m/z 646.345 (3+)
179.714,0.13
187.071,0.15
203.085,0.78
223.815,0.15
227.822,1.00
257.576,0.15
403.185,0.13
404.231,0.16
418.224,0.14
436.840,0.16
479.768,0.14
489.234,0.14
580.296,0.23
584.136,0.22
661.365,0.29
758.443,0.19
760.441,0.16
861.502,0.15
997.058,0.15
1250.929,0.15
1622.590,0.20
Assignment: IAERLDHSGPTVSQTVAR 60%; something else 40%
Observed mass: 1936.013 Da
Fragment ions:
661.365 → y6+
760.441 → y7+
479.768 → y9++
418.224 → b7++
580.296 → b11-H2O++

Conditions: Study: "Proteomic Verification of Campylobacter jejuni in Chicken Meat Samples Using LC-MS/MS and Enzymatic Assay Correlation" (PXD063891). Sample details: material: bacterial colonies isolated from retail chicken meat; medium: selective agar, microaerobic, 37 °C; extract: whole-cell lysate, in-gel trypsin digest. The enzyme used for digestion was trypsin. Instrument for these spectra: Orbitrap Exploris 240.